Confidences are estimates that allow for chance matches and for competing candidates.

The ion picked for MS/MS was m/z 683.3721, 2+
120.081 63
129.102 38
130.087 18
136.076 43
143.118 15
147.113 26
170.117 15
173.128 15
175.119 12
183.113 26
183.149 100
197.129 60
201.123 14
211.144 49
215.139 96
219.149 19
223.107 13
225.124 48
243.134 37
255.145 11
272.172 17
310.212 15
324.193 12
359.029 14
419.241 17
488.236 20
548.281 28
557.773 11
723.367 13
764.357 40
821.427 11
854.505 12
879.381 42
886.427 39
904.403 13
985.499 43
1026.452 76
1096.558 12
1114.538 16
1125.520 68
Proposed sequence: GIPIVYAETAGFK
Probability correct: 90%
Next best: n/a
Mods: none
Molecular formula: C65H100N14O18
Calculated mass: 1364.7340 Da
Backbone bonds with an ion: 4 of 12
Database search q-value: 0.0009
Precursor neutral mass: 1364.730 Da
Order not fixed by the main ion series: G1-I4, A7-F12
Labelled peaks: 147.113 = y1, 723.367 = y7, 886.427 = y8, 985.499 = y9, 129.102 = y1-H2O, 130.087 = y1-NH3, 143.118 = a2, 310.212 = int. PIV, 120.081 = immonium F, 136.076 = immonium Y

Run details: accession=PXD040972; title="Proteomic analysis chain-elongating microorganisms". A chain-elongating enrichment culture dominated by Clostridium kluyveri was grown in batch bioreactors with ethanol as the only substrate (or with added acetate or butyrate) to test whether the catabolic stoichiometry shifts, for example to direct ethanol-to-hexanoate conversion. Whole-cell shotgun proteomics compared biomass from the inoculum with samples taken at the start of later metabolic phases of the ethanol-only batch, each injected in technical replicate. The sample: organism: Clostridium kluyveri-dominated enrichment culture; material: cell pellet; medium: mineral medium. Digestion was done with trypsin. Mass spectrometer: Q Exactive. Fragmentation method: HCD.